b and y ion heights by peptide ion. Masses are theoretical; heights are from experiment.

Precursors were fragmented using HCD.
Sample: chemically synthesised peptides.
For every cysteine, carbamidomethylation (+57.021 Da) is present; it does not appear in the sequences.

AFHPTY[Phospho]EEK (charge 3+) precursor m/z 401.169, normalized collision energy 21
147.113 2 y1
219.113 3 b2
276.155 4 y2
356.172 6 b3
405.198 1 y3
423.668 21 y6++
463.676 2 b7++
492.197 34 y7++
554.272 2 b5
565.731 100 y8++
648.228 4 y4
749.275 2 y5
797.302 2 b6
846.328 53 y6
926.344 2 b7

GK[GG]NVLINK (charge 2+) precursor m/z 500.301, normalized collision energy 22
147.113 26 y1
261.156 92 y2
300.167 45 b2
374.240 57 y3
414.210 19 b3
471.790 51 y7++
487.324 47 y4
513.278 31 b4
586.392 18 y5
700.435 100 y6
739.446 69 b6
853.489 22 b7

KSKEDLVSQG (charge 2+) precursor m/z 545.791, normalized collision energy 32
204.098 27 y2
216.134 5 b2
291.130 37 y3
344.229 6 b3
351.195 4 b6++
390.198 2 y4
400.729 12 b7++
444.245 11 b8++
473.272 3 b4
508.275 9 b9++
588.299 15 b5
701.383 32 b6
800.451 100 b7
875.447 2 y8
887.483 37 b8
962.479 6 y9

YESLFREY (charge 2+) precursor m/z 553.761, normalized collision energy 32
182.081 2 y1
293.113 21 b2
380.145 5 b3
467.225 6 y3
614.293 22 y4
727.377 12 y5
796.399 3 b6
814.409 100 y6
925.441 9 b7
943.452 22 y7

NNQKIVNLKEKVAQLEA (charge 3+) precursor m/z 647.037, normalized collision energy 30
219.098 76 y2
229.093 47 b2
332.182 41 y3
357.152 35 b3
406.225 18 b7++
485.247 12 b4
591.336 24 b10++
598.331 59 b5
630.346 18 y6
655.383 18 b11++
697.399 47 b6
704.917 29 b12++
727.932 18 y13++
740.436 35 b13++
758.441 18 y7
791.980 18 y14++
804.465 100 b14++
811.442 35 b7
856.009 24 y15++
861.007 59 b15++
887.483 41 y8
924.526 24 b8
925.528 24 b16++
1015.578 18 y9

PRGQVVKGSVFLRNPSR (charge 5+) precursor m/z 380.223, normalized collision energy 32
127.584 2 b2++
175.119 23 y1
180.106 6 y3++
220.124 5 b4++
254.161 6 b2
262.151 8 y2
269.658 3 b5++
297.172 2 y7+++
303.847 1 b9+++
311.183 3 b3
315.178 10 y5++
359.204 12 y3
371.720 69 y6++
411.751 5 b8++
420.911 5 y11+++
439.241 20 b4
445.254 100 y7++
453.933 2 y12+++
455.267 16 b9++
473.247 8 y4
475.621 2 b13+++
494.788 10 y8++
504.801 2 b10++
538.310 20 b5
566.815 33 y10++
630.862 14 y11++
637.378 16 b6
680.396 2 y12++
742.432 1 y6
765.473 2 b7

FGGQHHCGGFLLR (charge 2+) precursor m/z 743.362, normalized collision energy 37
175.119 44 y1
205.097 15 b2
262.119 9 b3
288.203 7 y2
390.177 6 b4
401.287 4 y3
469.688 5 b9++
480.248 27 y8++
527.236 18 b5
543.222 7 b10++
548.355 2 y4
548.777 20 y9++
605.377 5 y5
641.317 4 y11++
662.398 40 y6
664.295 10 b6
669.828 7 y12++
822.429 99 y7
824.326 3 b7
938.369 2 b9
959.488 100 y8
1085.437 8 b10
1096.547 23 y9
1198.521 4 b11

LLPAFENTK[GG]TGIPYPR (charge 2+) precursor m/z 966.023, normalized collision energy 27
175.119 1 y1
227.175 3 b2
272.172 5 y2
395.265 1 b4
435.235 1 y3
532.288 38 y4
542.334 1 b5
645.372 3 y5
671.376 1 b6
702.393 8 y6
768.894 4 y12++
803.441 10 y7
804.412 3 y13++
852.939 100 y14++
886.467 1 b8
909.481 5 y15++
1045.579 6 y8
1128.605 1 b9
1146.627 7 y9
1260.670 10 y10
1389.712 7 y11
1399.758 4 b12
1536.781 6 y12
1607.818 2 y13
1704.870 6 y14

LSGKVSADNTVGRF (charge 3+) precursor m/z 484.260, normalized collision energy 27
166.086 4 y1
201.123 26 b2
239.642 4 y4++
290.166 4 y5++
322.187 4 y2
379.209 78 y3
379.706 4 b8++
386.240 2 b4
436.727 4 b9++
478.277 100 y4
485.308 5 b5
487.251 8 b10++
572.340 3 b6
579.325 23 y5
597.317 6 y11++
625.828 30 y12++
643.377 9 b7
669.344 53 y13++
693.368 11 y6
758.404 14 b8
808.395 3 y7
872.447 11 b9
879.432 5 y8
966.464 14 y9
973.495 6 b10
1065.532 8 y10

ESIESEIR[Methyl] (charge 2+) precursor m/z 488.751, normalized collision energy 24
189.135 18 y1
217.082 11 b2
302.219 26 y2
324.172 2 y5++
330.166 5 b3
380.714 19 y6++
424.230 2 y7++
431.261 21 y3
459.209 2 b4
518.293 100 y4
647.336 95 y5
760.420 35 y6
847.452 5 y7

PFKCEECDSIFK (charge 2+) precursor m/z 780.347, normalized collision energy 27
147.113 14 y1
245.128 28 b2
294.181 39 y2
373.223 20 b3
407.265 4 y3
494.297 25 y4
533.254 10 b4
577.218 8 b9++
594.239 1 y9++
609.324 5 y5
633.760 5 b10++
658.286 100 y10++
662.297 7 b5
707.294 5 b11++
731.821 51 y11++
769.355 14 y6
791.339 9 b6
898.398 15 y7
951.370 2 b7
1027.440 26 y8
1066.397 17 b8
1153.429 9 b9
1187.471 81 y9
1266.513 23 b10
1315.566 33 y10
1413.581 11 b11
1462.634 6 y11

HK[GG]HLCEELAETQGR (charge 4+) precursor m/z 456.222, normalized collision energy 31
173.093 2 b3+++
175.119 8 y1
180.603 1 y3++
231.127 4 y4++
232.140 20 y2
259.135 2 b3++
315.677 2 b4++
350.159 2 b7+++
360.199 27 y3
380.204 3 b2
395.693 7 b5++
460.214 20 b6++
461.247 43 y4
488.230 2 b11+++
516.751 2 y9++
517.263 2 b3
524.735 100 b7++
581.277 45 b8++
590.289 27 y5
616.796 23 b9++
630.347 4 b4
661.326 6 y6
681.317 6 b10++
790.378 2 b5
919.420 3 b6
1048.463 6 b7

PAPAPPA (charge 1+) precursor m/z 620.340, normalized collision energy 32
169.097 11 b2
187.108 8 y2
266.150 9 b3
284.160 100 y3
337.187 13 b4
355.198 2 y4
434.240 6 b5
452.250 11 y5
523.287 3 y6